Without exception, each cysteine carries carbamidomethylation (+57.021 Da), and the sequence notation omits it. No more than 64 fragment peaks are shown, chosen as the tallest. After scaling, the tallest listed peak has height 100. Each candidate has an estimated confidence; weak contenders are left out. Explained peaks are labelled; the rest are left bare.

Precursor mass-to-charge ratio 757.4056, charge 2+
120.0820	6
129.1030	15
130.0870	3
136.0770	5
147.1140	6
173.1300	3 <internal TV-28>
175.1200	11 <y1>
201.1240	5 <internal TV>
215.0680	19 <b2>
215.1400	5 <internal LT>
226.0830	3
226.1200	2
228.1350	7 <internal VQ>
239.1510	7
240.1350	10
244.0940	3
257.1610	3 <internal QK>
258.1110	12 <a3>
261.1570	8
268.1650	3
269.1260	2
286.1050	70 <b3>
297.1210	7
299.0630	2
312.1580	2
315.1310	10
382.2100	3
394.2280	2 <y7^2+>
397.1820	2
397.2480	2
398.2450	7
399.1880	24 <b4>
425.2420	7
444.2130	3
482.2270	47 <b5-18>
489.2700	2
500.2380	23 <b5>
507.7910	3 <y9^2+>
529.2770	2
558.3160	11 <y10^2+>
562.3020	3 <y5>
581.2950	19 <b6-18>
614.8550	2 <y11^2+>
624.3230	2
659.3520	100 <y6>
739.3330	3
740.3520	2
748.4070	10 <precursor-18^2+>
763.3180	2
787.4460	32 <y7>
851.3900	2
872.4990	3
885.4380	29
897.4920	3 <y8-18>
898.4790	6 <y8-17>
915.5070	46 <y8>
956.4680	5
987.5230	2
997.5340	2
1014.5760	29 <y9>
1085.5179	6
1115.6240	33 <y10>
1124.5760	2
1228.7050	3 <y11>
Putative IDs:
1. (+27.99)-GEALTVQKPGTQTR | 90%
Formula: C63H108N20O23; Theoretical neutral mass: 1512.7896 Da; Explained intensity: 75%; Backbone bonds with an ion: 9 of 13; Neutral mass: 1512.797 Da; Residues whose order the peaks leave open: G1-E2, G10-T13

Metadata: The biological source of the sample is Arabidopsis thaliana. Recorded for this sample: strain: Col-0; genotype: wild type; material: seedlings (cotyledons); treatment: lincomycin; time: 6 days after sowing; extract: soluble protein fraction. Digestion of the proteins employed trypsin. What were the spectra measured on? Q Exactive.